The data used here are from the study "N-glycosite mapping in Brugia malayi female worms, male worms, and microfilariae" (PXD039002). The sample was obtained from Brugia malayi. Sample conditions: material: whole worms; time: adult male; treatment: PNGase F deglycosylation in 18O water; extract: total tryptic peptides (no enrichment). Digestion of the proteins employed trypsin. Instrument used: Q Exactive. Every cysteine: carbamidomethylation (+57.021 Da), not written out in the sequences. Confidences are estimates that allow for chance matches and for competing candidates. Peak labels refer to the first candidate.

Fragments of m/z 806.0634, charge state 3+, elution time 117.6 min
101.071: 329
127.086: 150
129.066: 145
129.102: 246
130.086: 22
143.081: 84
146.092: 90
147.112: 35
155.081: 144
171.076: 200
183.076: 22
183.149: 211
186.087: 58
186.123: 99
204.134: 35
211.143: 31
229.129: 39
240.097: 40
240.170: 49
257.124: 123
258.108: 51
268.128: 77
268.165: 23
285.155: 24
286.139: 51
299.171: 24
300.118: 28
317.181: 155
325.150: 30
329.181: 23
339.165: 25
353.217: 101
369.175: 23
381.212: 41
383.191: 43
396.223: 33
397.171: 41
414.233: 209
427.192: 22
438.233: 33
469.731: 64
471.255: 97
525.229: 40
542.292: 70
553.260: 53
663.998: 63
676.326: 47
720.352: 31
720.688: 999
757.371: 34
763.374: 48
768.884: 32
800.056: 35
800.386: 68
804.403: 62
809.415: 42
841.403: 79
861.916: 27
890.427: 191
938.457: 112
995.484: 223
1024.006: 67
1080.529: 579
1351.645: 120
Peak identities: 101.071: a2; 127.086: internal-GP-CO; 129.066: b2; 129.102: y1-H2O; 130.086: y1-NH3; 143.081: internal-P[Oxidation]G-CO; 147.112: y1; 155.081: internal-GP; 171.076: internal-P[Oxidation]G; 183.149: internal-PI-CO; 186.087: internal-GQ; 186.123: y2-H2O; 204.134: y2; 211.143: internal-PI; 229.129: a3; 240.097: b3-NH3; 257.124: b3; 258.108: internal-P[Oxidation]GS; 268.128: internal-P[Oxidation]GP; 268.165: internal-GPI; 286.139: internal-IGD; 299.171: y3-H2O; 300.118: internal-P[Oxidation]GE; 317.181: y3; 325.150: internal-GPP[Oxidation]G; 339.165: internal-AGPP[Oxidation]; 381.212: internal-P[Oxidation]GPI; 383.191: internal-PIGD; 396.223: y4-H2O; 397.171: internal-PP[Oxidation]GE; 414.233: y4; 427.192: b5; 438.233: internal-P[Oxidation]GPIG; 469.731: y10++; 471.255: y5; 525.229: internal-PP[Oxidation]GEAG; 542.292: y6; 553.260: internal-P[Oxidation]GPIGD; 676.326: y15++; 720.688: y24+++; 763.374: y25+++; 768.884: y17++; 800.056: precursor-H2O+++; 800.386: precursor-NH3+++; 804.403: y18++; 841.403: y9; 861.916: y19++; 890.427: y20++; 938.457: y10; 995.484: y11; 1024.006: y23++; 1080.529: y24++; 1351.645: y15
First choice: AGQP[Oxidation]GPIGDAGKP[Oxidation]GSVGPP[Oxidation]GEAGPP[Oxidation]GK
Match confidence: 0.75
Alternatives: anything else (confidence 0.25)
Neutral mass: 2415.168 Da